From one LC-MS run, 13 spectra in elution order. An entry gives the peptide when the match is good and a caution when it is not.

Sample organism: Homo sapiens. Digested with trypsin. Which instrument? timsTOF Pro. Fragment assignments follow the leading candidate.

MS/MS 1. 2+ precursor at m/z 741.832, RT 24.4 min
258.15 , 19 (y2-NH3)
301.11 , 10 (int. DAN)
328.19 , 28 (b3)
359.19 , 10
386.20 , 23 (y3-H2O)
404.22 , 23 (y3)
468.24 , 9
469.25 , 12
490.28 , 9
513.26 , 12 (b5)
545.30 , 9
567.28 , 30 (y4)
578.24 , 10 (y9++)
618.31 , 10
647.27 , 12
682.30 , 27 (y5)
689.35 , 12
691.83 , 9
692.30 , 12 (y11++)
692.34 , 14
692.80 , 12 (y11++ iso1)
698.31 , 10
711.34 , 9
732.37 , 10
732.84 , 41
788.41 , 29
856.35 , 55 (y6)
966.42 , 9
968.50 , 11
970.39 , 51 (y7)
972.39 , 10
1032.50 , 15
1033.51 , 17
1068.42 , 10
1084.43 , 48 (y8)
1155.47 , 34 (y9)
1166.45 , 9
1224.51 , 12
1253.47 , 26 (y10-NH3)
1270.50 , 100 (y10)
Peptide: VLDANNC[Propionamide]DYEQK (confident)

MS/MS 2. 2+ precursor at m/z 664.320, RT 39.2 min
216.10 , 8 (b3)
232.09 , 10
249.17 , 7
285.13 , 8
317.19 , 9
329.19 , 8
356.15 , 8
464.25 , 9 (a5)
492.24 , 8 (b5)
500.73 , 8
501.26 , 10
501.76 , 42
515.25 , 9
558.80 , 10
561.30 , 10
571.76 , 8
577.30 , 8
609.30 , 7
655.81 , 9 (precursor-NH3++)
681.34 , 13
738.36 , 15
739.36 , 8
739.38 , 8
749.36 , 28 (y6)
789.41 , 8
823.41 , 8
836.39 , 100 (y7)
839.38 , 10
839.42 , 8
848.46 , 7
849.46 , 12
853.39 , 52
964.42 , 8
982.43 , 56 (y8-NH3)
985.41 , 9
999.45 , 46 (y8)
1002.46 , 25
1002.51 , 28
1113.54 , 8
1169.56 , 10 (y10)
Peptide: TGGLYSC[Propionamide]DITAR (fairly confident)

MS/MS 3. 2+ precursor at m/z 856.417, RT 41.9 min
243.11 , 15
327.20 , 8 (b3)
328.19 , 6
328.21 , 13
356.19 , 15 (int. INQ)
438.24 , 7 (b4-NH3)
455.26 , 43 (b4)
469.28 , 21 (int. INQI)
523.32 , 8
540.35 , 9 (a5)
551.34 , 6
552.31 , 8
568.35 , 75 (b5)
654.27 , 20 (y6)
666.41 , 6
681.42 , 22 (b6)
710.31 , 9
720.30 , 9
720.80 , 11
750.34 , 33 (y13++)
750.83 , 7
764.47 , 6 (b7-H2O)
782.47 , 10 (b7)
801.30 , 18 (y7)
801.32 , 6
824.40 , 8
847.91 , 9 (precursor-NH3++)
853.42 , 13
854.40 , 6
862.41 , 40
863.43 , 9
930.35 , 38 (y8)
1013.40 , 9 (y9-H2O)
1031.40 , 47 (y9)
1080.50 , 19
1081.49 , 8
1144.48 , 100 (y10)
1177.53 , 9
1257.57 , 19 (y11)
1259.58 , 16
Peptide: VINQILTEM[Oxidation]DGM[Oxidation]STK (confident)

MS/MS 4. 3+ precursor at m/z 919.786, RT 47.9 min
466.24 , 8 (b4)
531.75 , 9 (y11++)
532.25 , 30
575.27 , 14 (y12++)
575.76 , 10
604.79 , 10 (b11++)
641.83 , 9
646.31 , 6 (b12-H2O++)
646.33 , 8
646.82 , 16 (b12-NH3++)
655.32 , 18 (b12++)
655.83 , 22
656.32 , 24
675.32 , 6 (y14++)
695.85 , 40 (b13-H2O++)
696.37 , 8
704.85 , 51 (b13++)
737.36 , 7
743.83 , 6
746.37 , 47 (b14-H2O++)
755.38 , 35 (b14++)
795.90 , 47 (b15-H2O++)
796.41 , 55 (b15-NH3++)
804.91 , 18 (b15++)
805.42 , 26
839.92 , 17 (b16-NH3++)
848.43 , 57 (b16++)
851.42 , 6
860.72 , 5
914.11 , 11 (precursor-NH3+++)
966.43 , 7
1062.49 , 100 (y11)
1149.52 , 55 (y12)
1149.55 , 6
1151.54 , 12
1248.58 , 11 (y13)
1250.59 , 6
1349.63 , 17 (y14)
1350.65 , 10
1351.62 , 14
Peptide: TNHIGHTGYLNTVTVSPDGSLC[Propionamide]ASGGK (fairly confident)

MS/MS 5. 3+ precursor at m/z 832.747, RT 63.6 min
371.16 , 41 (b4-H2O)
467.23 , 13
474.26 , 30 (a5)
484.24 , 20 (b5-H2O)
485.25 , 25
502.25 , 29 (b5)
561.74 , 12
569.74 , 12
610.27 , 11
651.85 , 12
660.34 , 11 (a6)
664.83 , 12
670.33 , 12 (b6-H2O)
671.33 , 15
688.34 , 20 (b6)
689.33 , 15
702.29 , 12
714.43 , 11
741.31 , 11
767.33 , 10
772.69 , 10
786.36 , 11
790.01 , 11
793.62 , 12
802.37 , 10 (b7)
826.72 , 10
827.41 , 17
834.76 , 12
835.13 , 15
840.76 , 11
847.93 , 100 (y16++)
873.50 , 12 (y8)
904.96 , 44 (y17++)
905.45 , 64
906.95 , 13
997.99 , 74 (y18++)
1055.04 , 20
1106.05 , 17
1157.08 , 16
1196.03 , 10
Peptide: GETTLWNPGC[Propionamide]DHAGIATQVVVEK (tentative)

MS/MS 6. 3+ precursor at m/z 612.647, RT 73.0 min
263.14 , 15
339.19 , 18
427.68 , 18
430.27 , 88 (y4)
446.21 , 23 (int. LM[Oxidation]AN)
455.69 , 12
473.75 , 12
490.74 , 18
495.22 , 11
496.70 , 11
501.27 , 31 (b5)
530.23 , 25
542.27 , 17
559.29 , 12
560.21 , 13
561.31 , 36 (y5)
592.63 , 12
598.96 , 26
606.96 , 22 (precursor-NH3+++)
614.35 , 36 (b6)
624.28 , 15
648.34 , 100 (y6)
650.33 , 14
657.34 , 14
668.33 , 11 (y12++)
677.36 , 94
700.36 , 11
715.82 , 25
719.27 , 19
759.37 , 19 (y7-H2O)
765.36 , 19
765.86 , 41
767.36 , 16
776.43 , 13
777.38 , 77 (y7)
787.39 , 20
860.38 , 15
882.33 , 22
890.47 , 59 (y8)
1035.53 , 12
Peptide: SSVNLLM[Oxidation]ANLESMPVSK (fairly confident)

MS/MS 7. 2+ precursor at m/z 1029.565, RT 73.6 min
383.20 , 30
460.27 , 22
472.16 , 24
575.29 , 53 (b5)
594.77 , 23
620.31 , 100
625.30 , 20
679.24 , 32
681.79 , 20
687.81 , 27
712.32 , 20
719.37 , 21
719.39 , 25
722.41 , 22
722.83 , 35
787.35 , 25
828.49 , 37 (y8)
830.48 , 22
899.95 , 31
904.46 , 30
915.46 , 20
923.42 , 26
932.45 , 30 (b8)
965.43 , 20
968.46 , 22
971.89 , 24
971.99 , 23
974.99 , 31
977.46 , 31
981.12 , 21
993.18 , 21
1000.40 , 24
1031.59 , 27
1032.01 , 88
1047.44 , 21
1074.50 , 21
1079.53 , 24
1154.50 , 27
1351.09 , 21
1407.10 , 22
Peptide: [Gln->pyro-Glu]-QQVHVELDVAKPDLTAALK (tentative)

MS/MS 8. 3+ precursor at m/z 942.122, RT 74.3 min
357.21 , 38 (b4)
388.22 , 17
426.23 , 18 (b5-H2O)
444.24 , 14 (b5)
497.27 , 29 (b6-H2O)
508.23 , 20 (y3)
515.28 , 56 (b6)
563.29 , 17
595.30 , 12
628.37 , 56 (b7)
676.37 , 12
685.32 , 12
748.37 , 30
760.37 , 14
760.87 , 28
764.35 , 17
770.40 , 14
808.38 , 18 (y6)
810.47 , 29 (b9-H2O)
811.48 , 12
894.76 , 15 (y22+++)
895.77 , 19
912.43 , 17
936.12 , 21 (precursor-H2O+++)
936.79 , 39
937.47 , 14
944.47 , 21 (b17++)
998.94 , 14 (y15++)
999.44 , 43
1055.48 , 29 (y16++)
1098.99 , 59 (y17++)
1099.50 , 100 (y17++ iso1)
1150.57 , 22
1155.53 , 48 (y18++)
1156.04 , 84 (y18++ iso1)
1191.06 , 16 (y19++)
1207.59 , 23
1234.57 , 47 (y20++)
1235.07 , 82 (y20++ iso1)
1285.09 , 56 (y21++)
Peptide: AALTSALSIQNYHLEC[Propionamide]TETQAWM[Oxidation]R (fairly confident)

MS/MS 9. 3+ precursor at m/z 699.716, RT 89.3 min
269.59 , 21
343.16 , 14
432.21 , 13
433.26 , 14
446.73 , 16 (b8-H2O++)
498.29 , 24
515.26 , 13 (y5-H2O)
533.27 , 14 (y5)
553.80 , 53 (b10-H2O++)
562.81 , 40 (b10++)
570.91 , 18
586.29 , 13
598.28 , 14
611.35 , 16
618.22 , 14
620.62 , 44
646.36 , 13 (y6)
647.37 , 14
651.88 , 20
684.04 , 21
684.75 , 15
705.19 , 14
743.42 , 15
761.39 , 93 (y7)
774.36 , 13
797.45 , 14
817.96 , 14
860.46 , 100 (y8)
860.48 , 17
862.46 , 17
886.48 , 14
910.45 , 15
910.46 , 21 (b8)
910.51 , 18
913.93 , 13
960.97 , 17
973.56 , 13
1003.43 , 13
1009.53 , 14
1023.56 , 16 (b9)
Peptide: VYSPHVLNLTLVDLPGMTK (fairly confident)

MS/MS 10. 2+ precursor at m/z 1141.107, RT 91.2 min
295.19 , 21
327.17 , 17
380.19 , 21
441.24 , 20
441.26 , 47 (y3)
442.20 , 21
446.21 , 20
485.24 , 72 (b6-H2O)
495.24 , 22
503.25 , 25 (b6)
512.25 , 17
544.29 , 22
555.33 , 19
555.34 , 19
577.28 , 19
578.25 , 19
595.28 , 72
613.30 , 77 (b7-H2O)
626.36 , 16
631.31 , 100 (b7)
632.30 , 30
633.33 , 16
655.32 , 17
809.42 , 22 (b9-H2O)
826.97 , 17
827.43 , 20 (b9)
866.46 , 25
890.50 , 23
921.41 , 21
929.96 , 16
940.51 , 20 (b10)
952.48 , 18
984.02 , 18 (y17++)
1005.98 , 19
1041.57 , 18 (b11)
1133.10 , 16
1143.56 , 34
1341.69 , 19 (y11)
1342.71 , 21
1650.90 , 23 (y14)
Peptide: AAATTSQPVLTSQQIETIFFK (fairly confident)

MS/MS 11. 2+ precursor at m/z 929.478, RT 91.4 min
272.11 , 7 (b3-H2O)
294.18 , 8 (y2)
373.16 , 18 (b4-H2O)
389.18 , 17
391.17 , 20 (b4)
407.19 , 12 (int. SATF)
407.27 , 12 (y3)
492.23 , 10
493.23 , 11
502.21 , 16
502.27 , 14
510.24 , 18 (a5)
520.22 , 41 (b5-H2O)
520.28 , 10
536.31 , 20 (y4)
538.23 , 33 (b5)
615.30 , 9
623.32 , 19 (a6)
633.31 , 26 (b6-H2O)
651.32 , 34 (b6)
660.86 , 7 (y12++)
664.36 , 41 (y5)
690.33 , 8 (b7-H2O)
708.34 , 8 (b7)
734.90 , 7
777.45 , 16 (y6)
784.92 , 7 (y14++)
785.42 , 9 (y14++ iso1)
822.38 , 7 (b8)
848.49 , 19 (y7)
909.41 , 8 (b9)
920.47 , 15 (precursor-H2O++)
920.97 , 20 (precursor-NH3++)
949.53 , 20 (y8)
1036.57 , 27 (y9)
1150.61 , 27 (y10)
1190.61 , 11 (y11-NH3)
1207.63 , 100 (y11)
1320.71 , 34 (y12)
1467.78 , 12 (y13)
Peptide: MSATFIGNSTAIQELFK (tentative) or MASTFIGNSTAIQELFK (doubtful) or M[Oxidation]AATFIGNSTAIQELFK (doubtful)
Different peptides fit this precursor.

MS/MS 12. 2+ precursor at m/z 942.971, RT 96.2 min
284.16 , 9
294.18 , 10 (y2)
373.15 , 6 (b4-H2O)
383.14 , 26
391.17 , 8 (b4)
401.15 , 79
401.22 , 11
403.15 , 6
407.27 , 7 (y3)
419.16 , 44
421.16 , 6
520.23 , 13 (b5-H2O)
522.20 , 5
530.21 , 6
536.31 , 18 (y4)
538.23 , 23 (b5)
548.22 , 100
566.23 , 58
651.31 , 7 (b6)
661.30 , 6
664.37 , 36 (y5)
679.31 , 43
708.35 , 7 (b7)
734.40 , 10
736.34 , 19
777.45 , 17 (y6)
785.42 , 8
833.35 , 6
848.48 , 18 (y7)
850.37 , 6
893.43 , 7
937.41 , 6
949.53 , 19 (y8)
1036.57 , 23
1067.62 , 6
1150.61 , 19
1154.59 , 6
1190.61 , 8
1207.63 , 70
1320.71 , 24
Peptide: MSATFIGNNTAIQELFK (fairly confident)

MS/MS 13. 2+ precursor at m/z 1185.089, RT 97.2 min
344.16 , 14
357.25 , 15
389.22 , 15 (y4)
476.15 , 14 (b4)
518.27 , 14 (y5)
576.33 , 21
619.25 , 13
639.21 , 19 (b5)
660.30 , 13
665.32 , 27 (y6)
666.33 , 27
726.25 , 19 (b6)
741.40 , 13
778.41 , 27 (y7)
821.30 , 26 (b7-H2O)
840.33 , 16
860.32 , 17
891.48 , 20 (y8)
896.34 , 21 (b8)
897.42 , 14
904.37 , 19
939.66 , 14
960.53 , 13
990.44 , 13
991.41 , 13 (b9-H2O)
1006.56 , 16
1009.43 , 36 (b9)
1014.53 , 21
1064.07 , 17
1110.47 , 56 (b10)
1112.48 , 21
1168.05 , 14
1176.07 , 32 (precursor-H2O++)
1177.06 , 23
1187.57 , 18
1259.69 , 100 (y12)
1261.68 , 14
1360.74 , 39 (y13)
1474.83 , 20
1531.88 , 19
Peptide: DGC[Propionamide]EYSLGLTPTGILIFEGANK (confident)